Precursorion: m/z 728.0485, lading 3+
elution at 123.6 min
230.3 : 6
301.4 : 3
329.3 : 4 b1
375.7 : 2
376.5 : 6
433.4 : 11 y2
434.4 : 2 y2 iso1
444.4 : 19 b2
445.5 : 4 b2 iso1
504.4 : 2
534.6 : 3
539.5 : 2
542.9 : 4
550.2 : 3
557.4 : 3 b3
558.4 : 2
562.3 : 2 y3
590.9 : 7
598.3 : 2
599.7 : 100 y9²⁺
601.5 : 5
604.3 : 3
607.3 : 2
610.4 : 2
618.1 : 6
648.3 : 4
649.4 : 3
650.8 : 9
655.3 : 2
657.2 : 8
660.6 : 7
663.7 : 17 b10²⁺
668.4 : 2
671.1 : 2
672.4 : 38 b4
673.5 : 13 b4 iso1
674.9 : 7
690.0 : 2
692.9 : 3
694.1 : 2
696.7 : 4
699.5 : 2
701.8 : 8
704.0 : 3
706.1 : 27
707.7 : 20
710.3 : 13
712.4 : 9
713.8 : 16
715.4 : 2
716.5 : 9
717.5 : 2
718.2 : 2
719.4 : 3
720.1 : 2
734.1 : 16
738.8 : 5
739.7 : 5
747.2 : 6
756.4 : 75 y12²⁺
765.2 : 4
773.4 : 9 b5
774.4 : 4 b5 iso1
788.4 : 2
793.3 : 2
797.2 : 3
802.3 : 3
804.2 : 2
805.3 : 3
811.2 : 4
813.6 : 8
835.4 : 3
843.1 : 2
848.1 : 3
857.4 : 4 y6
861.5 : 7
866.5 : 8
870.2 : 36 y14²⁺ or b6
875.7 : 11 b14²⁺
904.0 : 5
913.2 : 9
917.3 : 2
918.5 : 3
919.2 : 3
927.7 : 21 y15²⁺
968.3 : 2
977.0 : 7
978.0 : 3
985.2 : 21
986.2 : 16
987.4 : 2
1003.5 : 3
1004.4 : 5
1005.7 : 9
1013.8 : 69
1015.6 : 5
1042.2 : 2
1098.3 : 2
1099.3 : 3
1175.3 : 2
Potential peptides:
1) [TMT6plex]-VDIDTPDINIEGSEGK[TMT6plex] + a sodium ion in place of a proton (+21.982 Da) (site open) | 90%
Protein: Neuroblast differentiation-associated protein AHNAK (AHNAK, Q09666)
Residues: 3712-3727
Organism: Homo sapiens
Neutral mass: 2181.124 Da

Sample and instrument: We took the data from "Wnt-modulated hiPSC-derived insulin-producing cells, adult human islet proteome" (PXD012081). The analysed material came from Homo sapiens. The sample: run type: fraction series; material: hiPSC-derived pancreatic endocrine cells and adult pancreatic islets (mixed in TMT pool); extract: basic pH reversed-phase peptide fraction. The enzyme used for digestion was trypsin. Mass spectrometer Orbitrap Fusion, fragmentation CID. Fragment tolerance: 0.5 m/z.